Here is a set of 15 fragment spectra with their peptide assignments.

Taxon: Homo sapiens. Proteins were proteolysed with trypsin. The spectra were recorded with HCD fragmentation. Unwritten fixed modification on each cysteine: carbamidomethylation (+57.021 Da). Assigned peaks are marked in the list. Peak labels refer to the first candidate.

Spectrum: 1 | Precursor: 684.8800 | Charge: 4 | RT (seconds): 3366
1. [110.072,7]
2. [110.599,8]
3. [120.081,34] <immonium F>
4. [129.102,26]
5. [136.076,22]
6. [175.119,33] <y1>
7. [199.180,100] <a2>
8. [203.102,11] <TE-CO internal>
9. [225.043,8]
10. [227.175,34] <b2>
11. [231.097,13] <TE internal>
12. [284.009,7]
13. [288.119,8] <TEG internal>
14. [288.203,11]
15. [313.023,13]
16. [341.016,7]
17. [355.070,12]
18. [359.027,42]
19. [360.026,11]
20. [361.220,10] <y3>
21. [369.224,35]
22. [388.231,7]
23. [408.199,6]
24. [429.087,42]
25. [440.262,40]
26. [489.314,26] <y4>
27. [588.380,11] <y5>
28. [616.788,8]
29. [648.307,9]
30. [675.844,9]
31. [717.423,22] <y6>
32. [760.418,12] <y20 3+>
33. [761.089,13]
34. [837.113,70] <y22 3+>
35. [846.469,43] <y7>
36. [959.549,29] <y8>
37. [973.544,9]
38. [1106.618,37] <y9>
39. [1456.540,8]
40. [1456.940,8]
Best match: IITEGFEAAKEKALQFLEEVKVSR selected as M+1 - 0.90
PTMs: none; Taxon: Homo sapiens; Residues whose order the peaks leave open: T3-E4, G5-Q15, V22-S23

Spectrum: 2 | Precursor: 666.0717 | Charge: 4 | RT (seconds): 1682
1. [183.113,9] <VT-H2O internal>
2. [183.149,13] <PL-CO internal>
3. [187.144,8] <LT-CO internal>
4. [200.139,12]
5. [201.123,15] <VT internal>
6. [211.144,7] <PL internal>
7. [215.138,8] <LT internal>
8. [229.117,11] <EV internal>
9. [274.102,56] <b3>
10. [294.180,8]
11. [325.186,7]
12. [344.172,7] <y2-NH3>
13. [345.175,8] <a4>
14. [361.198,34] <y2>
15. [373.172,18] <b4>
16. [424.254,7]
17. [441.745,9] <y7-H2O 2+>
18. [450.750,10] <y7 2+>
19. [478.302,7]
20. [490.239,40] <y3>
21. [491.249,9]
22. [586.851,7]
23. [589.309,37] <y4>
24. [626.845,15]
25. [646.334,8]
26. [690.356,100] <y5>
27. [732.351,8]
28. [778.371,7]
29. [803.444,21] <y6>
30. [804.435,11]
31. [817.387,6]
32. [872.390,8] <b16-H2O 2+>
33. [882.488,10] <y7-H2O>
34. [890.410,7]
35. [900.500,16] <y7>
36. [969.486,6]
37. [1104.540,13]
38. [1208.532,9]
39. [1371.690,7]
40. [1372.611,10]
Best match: SGEVYTCQVEHPSVTSPLTVEWR - 0.90
PTMs: only the fixed ones; Precursor mass error: +1.4 ppm; Residues whose order the peaks leave open: S1-E3, Y5-S16, W22-R23

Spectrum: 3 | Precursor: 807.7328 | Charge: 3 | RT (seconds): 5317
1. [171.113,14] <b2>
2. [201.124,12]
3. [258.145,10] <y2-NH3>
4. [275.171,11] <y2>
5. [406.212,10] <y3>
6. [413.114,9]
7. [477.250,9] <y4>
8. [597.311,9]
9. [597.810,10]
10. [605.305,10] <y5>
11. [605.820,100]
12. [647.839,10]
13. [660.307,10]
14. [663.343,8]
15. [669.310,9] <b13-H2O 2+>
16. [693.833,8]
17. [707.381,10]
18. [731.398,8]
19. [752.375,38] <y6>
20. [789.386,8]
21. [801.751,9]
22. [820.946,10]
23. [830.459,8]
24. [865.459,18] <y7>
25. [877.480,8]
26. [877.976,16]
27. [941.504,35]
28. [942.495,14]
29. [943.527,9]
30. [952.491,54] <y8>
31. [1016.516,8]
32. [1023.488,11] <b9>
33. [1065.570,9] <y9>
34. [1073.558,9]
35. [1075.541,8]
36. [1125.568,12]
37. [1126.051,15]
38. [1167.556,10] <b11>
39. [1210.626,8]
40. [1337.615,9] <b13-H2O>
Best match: AVTGYRDPYSGSTISLFQAMQK selected as M+1 - 0.90
PTMs: none; Taxon: Homo sapiens; Residues whose order the peaks leave open: A1-V2, T3-Y9, S10-G11, S12-T13, Q21-K22

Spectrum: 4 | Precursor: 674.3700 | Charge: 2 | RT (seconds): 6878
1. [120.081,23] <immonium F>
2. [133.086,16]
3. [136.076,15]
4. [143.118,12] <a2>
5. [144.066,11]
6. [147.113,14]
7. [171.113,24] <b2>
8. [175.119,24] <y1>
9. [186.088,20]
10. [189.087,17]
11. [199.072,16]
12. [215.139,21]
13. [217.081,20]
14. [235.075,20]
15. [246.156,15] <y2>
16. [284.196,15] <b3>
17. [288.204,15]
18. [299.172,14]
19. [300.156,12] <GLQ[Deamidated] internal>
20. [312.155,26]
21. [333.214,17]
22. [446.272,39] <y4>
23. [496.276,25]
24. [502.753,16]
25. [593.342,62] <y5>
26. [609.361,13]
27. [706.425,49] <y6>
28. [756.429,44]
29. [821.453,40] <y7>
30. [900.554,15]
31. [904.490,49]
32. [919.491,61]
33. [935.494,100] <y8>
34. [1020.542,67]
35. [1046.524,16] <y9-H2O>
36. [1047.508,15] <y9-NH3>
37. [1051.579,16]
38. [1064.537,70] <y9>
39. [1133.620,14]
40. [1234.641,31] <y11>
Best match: LGLQ[Deamidated]NDLFSLAR - 0.98
PTMs: deamidation on Q4; Precursor mass error: +4.5 ppm; Taxon: Homo sapiens; Residues whose order the peaks leave open: S9-L10

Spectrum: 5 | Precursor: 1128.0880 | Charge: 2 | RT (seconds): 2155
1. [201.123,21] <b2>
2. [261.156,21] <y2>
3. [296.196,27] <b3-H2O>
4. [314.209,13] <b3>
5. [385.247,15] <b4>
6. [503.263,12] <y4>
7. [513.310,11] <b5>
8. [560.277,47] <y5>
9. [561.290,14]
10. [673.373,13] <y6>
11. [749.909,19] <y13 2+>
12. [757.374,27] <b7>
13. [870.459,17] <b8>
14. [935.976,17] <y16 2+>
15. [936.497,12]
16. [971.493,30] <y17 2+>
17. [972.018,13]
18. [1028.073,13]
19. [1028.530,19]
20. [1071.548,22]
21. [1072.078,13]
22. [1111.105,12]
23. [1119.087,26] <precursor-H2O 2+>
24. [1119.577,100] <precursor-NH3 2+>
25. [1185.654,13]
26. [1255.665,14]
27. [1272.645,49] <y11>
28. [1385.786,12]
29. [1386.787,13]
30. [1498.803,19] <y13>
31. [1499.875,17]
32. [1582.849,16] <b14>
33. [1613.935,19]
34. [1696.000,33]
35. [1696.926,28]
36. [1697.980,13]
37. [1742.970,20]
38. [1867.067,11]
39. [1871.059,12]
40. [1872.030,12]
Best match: LSLAQEDLISNRNQIGNQNK - 0.99
PTMs: none; Precursor mass error: -2.3 ppm; Taxon: Homo sapiens; Residues whose order the peaks leave open: L1-S2, E6-D7, S10-Q14, N17-Q18, N19-K20

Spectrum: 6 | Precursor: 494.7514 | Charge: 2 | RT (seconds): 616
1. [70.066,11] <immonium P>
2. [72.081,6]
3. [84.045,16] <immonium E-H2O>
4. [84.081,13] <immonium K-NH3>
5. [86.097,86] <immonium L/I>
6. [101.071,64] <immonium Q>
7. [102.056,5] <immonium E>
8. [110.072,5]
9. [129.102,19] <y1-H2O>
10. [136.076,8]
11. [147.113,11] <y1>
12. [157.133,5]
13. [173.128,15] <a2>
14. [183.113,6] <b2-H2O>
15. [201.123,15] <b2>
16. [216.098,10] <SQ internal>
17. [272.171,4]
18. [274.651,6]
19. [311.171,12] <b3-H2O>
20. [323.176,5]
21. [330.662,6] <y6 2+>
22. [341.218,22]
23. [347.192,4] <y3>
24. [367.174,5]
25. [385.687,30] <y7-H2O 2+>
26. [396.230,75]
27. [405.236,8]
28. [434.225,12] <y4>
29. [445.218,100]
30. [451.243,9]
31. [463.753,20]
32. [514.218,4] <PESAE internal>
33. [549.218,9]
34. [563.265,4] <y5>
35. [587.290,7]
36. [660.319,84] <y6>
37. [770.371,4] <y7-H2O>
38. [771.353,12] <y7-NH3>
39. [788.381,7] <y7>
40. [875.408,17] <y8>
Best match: LSQPESAEK - 0.99
PTMs: none; Precursor mass error: +1.0 ppm; Taxon: Homo sapiens; Residues whose order the peaks leave open: A7-E8

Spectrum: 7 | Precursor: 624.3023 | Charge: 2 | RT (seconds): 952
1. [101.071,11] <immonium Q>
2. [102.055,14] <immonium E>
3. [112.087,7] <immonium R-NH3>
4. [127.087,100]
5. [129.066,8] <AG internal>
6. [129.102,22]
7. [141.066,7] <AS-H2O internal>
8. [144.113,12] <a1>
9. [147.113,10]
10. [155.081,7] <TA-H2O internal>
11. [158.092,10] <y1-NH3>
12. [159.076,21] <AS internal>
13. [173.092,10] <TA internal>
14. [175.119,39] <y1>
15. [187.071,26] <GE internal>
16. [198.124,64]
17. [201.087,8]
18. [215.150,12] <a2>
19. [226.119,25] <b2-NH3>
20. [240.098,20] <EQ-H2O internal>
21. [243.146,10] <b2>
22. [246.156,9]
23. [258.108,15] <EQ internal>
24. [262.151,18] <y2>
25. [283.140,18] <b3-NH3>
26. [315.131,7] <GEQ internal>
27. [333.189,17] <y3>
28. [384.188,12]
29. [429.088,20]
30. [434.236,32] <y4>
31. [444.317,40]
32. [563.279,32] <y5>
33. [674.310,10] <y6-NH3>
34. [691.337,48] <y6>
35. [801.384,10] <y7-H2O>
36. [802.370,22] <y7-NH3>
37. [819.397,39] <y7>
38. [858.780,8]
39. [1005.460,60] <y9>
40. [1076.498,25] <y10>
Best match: [Carbamyl]-KAGEQQETASR - 0.99
PTMs: carbamylation on the N-terminus; Precursor mass error: -0.1 ppm; Taxon: Homo sapiens; Residues whose order the peaks leave open: G3-E4

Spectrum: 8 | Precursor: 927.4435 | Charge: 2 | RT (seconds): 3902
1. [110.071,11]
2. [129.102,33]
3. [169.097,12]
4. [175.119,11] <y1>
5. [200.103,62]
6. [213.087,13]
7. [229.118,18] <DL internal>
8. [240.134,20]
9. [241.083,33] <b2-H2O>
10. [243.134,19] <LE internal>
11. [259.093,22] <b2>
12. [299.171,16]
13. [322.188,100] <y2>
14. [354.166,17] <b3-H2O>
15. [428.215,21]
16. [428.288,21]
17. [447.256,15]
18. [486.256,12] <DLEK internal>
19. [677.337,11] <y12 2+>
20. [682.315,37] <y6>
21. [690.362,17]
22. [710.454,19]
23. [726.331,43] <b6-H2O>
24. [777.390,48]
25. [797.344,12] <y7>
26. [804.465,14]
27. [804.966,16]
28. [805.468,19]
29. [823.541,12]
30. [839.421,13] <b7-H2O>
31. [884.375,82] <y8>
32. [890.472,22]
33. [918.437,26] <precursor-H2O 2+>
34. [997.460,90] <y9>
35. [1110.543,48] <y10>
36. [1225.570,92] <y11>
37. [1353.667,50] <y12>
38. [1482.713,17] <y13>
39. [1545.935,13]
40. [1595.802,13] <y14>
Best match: [Acetyl]-TDLEKDIISDTSGDFR - 0.99
PTMs: acetylation on the N-terminus; Precursor mass error: +1.8 ppm; Residues whose order the peaks leave open: T1-D2, T11-D14

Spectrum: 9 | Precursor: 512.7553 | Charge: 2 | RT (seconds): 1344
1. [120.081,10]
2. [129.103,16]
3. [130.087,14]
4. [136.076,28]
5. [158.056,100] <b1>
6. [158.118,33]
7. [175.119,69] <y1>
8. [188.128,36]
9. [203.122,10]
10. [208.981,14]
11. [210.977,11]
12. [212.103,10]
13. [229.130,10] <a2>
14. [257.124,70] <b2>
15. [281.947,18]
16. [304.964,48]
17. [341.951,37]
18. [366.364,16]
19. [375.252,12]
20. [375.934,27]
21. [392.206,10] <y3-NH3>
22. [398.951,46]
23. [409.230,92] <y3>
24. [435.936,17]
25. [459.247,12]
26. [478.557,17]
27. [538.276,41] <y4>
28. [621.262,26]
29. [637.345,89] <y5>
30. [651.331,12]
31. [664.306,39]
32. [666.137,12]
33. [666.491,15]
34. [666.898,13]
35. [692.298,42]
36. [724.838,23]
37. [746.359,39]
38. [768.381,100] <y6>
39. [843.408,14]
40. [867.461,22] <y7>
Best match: [Carbamyl]-NVMVEPHR - 0.99
PTMs: carbamylation on the N-terminus; Precursor mass error: +3.9 ppm; Taxon: Homo sapiens; Residues whose order the peaks leave open: P6-H7
Likely interfering peptide: DREGYAPGTEFHR, 3+, precursor 512.24. Ions: y3 at 459.247 | b5 at 621.262 | b6 at 692.298 | y6 at 746.359 | y7 at 843.408

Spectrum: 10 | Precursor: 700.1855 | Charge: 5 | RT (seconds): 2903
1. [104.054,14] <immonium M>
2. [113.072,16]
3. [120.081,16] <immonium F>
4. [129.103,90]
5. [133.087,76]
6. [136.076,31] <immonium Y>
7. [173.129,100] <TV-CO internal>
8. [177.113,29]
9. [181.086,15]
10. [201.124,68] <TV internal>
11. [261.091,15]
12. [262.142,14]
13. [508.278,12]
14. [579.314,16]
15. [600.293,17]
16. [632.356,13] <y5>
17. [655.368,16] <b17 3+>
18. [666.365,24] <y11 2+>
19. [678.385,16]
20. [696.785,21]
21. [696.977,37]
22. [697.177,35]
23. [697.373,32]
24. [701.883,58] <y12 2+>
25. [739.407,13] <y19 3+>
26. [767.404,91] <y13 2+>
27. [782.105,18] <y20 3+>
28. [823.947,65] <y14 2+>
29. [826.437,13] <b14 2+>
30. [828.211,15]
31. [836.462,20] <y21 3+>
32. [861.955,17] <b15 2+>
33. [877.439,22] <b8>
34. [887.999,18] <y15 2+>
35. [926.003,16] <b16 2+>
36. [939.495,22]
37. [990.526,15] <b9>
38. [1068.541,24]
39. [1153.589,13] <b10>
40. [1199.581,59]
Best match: GMFRTVGQLYKEQLAKLMATLRNTNPNFVR - 0.90
PTMs: none; Precursor mass error: +9.0 ppm; Taxon: Homo sapiens; Residues whose order the peaks leave open: G1-Q8, E12-L14, T20-N25, P26-R30

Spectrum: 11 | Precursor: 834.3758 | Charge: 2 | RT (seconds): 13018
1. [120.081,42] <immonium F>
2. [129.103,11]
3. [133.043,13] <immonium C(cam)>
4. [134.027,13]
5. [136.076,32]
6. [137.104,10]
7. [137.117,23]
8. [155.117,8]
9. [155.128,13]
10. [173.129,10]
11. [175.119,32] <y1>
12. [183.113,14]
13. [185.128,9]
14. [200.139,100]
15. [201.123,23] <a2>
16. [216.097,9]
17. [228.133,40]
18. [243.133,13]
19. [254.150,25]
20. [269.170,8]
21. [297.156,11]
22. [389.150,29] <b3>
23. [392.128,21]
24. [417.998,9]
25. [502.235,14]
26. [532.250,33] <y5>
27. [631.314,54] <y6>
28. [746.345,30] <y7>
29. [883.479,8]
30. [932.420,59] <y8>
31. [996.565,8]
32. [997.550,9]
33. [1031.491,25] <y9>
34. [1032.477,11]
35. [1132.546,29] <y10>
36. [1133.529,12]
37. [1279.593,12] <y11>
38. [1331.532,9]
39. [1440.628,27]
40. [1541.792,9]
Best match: N[Deamidated]ICFTVWDVGGQDR - 0.99
PTMs: deamidation on N1; Precursor mass error: -2.3 ppm; Taxon: Homo sapiens; Residues whose order the peaks leave open: N1-C3, G10-D13

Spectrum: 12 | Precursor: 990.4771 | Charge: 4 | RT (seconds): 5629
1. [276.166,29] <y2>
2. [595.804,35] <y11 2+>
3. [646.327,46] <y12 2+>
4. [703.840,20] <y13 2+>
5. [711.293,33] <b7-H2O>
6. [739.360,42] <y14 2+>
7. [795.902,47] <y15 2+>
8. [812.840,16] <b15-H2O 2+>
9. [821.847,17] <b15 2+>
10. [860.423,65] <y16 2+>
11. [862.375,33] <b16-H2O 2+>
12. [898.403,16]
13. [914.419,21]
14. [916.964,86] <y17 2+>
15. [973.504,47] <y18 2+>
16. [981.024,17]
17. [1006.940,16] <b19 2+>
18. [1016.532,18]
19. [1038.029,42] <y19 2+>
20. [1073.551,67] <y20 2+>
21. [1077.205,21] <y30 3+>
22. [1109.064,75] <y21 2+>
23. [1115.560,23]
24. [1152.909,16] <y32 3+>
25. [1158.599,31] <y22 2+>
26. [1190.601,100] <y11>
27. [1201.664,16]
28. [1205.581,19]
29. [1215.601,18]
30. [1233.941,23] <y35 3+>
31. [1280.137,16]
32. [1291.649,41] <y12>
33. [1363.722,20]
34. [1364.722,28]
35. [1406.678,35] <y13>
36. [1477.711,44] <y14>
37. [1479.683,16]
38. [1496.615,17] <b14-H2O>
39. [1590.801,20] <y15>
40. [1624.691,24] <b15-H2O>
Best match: EEGGENLDQAREDAQVAAEILEIADTPSGDKTSLETR selected as M+1 - 0.90
PTMs: none; Taxon: Homo sapiens; Residues whose order the peaks leave open: G3-E5, N6-L7, D8-Q15, P27-E35, T36-R37

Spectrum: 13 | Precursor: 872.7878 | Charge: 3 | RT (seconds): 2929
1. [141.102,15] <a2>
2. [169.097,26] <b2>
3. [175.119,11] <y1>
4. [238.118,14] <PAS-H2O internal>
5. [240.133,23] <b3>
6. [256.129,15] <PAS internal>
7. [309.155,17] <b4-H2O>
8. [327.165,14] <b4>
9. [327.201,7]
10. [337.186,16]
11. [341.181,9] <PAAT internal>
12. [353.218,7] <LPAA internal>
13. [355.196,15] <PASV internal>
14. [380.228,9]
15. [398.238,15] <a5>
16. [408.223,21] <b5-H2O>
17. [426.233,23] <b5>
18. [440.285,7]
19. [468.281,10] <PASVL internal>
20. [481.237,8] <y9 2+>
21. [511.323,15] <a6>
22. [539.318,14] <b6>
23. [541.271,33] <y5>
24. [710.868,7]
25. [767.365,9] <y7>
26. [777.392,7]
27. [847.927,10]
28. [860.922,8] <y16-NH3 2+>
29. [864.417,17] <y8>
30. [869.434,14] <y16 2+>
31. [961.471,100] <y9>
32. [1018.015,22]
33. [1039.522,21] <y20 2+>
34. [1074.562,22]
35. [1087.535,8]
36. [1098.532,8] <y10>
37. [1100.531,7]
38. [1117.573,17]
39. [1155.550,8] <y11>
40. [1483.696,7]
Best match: APASVLPAATPRQ[Deamidated]SLGHPPPEPGPDR - 0.98
PTMs: deamidation on Q13; Precursor mass error: -1.5 ppm; Taxon: Homo sapiens; Residues whose order the peaks leave open: A1-P2, P7-T10, P11-L15, P20-E21, P22-D25

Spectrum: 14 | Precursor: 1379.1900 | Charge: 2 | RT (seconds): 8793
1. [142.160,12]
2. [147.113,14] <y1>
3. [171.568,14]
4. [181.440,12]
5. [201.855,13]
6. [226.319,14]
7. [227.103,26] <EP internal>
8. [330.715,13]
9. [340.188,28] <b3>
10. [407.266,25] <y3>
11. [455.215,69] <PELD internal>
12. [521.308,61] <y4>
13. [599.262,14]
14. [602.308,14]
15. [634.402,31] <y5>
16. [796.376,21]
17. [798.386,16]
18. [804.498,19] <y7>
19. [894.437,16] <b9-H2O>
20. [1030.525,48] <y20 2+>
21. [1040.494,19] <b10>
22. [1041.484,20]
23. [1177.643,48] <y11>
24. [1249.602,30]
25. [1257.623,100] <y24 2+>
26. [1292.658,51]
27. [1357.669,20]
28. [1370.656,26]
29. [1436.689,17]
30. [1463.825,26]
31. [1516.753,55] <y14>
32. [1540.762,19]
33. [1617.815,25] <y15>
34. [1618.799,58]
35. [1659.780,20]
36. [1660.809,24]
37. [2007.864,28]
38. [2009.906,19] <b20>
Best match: IEPELDGSAQVTSHDASTNGLINFIK selected as M+1 - 0.90
PTMs: none; Taxon: Homo sapiens; Residues whose order the peaks leave open: I1-E2, E4-D6, G7-Q10, S13-D15, A16-N19, F24-I25

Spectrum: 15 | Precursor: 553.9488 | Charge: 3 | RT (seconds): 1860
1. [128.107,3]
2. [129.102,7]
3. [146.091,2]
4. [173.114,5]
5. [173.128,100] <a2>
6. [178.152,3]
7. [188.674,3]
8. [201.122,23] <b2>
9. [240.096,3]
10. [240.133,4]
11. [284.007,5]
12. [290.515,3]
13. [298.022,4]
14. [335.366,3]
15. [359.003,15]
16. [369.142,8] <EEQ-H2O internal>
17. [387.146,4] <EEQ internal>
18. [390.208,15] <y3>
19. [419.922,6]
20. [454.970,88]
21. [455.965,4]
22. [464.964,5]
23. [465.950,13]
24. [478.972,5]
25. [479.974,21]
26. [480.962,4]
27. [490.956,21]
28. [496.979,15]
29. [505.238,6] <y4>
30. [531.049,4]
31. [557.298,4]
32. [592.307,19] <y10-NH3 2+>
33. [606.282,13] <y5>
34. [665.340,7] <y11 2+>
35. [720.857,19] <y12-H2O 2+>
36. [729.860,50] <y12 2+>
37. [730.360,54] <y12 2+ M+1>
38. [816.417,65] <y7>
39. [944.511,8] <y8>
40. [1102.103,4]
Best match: SIEEQQKPLTDSQR selected as M+1 - 0.90
PTMs: none; Taxon: Homo sapiens; Residues whose order the peaks leave open: S1-I2, E4-Q6, P8-L9, S12-R14